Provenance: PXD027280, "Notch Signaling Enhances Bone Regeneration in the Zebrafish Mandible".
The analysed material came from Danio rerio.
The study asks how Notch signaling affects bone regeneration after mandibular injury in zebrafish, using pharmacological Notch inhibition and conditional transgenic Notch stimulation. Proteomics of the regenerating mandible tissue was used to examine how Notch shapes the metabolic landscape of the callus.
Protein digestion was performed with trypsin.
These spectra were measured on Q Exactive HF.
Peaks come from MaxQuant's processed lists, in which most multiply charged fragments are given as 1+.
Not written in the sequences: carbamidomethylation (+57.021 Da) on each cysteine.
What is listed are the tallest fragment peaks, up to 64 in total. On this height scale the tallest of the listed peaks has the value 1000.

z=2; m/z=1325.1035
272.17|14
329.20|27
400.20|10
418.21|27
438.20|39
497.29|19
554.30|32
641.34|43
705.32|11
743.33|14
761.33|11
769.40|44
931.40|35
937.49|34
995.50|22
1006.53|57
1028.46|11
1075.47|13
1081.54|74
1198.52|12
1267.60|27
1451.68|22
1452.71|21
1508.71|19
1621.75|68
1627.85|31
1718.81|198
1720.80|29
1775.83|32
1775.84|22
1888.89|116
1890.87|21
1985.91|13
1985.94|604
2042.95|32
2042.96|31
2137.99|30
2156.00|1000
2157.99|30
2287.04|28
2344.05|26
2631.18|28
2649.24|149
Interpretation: GFTGMP[Oxidation]GPP[Oxidation]GPP[Oxidation]GPSGESGPAGASGPAGPR - fairly high
PTMs: oxidation on P6, oxidation on P9 and oxidation on P12 | Molecular formula: C112H169N33O40S | Matched intensity: 84% | Bond coverage: 20 of 29 | From protein: Chihuahua (col1a1a, Q6U1J5) | Location: 1096-1125 | Protein's organism: Danio rerio | Measured neutral mass: 2648.192 Da
Assigned peaks:
y2 272.17
y3 329.20
int(P[Oxidation]GPP[Oxidation]G) 438.20
y5 497.29
y6 554.30
y7 641.34
b8-H2O 743.33
b8 761.33
y9 769.40
b10 931.40
y11 937.49
b11 1028.46
y13 1081.54
b13 1198.52
y15 1267.60
y17 1451.68
y18 1508.71
y19 1621.75
y20 1718.81
y21 1775.83
y22 1888.89
y23 1985.94
y24 2042.95
y25-H2O 2137.99
y25 2156.00
y26 2287.04
y27 2344.05